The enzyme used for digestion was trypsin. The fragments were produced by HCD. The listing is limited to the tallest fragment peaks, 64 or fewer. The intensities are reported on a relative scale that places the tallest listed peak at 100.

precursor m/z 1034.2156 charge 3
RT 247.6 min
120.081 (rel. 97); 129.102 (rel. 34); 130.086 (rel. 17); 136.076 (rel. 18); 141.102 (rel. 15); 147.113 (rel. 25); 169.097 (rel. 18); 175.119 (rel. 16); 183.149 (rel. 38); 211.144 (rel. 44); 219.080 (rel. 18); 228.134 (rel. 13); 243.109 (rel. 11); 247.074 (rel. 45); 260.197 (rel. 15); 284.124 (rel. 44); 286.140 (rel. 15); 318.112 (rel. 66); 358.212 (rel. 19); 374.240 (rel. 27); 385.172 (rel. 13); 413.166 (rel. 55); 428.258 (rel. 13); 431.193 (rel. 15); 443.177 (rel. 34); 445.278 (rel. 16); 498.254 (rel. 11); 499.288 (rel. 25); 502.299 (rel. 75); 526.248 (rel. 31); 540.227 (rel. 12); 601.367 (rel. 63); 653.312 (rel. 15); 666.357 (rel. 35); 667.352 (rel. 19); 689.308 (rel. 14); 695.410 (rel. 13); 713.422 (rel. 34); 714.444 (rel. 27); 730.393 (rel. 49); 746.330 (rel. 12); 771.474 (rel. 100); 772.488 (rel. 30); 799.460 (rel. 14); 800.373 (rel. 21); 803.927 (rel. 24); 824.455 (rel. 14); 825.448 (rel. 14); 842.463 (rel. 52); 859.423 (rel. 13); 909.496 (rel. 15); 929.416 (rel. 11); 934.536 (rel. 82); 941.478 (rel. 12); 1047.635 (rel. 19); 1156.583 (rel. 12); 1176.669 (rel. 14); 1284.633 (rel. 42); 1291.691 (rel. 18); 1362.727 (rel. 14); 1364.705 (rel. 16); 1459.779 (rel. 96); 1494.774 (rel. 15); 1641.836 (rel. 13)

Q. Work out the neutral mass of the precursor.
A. By the relation M = (m/z − 1.00728) × 3, M is 3099.625 Da.

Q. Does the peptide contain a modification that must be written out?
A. Yes. On the peptide: carbamylation on the N-terminus.

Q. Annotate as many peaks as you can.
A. {"147.113": "y1", "260.197": "y2", "374.240": "y3", "445.278": "y4", "502.299": "y5", "601.367": "y6", "771.474": "y8", "934.536": "y9", "1176.669": "y11", "1291.691": "y12", "1362.727": "y13", "1459.779": "y14", "730.393": "y14++", "803.927": "y15++", "499.288": "b4", "713.422": "b6", "842.463": "b7", "1284.633": "b11", "1494.774": "b13", "1641.836": "b14", "129.102": "y1-H2O", "130.086": "y1-NH3", "695.410": "b6-H2O", "824.455": "b7-H2O", "141.102": "internal-PA-CO", "169.097": "internal-PA", "183.149": "internal-PL-CO", "211.144": "internal-PL", "228.134": "internal-NL", "243.109": "internal-GAN", "284.124": "internal-PAD", "358.212": "internal-PLF", "413.166": "internal-PADE", "431.193": "internal-FPAD", "443.177": "internal-EPSE", "526.248": "internal-PADEL", "540.227": "internal-PSEEP", "653.312": "internal-PSEEPL", "120.081": "imm F", "136.076": "imm Y"}

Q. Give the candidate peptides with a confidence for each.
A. (+43.01)-KLDVTIEPSEEPLFPADELYGIVGANLK (0.99)

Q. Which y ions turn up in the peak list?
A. y1, y2, y3, y4, y5, y6, y8, y9, y11, y12, y13, y14 and y15.

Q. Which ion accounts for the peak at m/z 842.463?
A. The ion b7 accounts for m/z 842.463: the first 7 residues (KLDVTIE), charge 1+.

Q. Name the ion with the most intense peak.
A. At m/z 771.474: y8, corresponding to the last 8 residues (GIVGANLK), charge 1+.